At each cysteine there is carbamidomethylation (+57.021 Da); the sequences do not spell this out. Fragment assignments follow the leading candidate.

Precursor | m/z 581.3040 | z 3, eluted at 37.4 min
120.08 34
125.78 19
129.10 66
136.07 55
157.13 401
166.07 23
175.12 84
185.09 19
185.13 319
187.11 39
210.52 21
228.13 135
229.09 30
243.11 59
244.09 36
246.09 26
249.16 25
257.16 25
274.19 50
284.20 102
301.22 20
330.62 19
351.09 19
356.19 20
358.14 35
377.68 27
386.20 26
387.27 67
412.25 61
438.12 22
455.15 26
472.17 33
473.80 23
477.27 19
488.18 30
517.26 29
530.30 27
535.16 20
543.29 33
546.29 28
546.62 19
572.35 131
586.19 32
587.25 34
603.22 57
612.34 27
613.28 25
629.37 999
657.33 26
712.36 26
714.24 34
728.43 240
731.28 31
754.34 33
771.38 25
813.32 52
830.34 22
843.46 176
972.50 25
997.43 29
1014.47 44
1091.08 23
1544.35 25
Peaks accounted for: y_6+ = 629.37, a_2+ = 157.13, b_2+ = 185.13, y_7+ = 728.43, y_8+ = 843.46, VQ internal = 228.13, y_5+ = 572.35, b_3+ = 284.20, y_1+ = 175.12, y_3+ = 387.27, b_4+ = 412.25, NQ internal = 243.11, y_2+ = 274.19, b_9+ = 1014.47, QD internal = 244.09, NQD internal = 358.14, b_5+ = 543.29, b_7-NH3+ = 754.34, NNQD internal = 472.17, NN internal = 229.09, b_9-NH3+ = 997.43, y_6-NH3+ = 612.34, MN internal = 246.09, b_6+ = 657.33, y_2-NH3+ = 257.16, b_7+ = 771.38
Rank 1: AIVQMNNQDVGGQLVR
Conf.: 0.99
PTMs: none
Formula: C72H124N24O24S
Theoretical neutral mass: 1740.8941 Da
Mass error: -2.3 ppm
Cleavages seen: 13 of 15
Order not shown by the fragments: A1-I2, G12-Q13

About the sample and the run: Sampled organism(s): Caenorhabditis elegans. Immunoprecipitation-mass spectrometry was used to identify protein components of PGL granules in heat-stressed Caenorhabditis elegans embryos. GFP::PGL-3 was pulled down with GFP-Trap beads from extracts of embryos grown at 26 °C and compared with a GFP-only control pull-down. Sample conditions: material: embryos; treatment: heat stress (26 °C); extract: GFP-Trap immunoprecipitation. Enzyme: trypsin. Fragmentation by HCD; spectra measured on Orbitrap Exploris 480.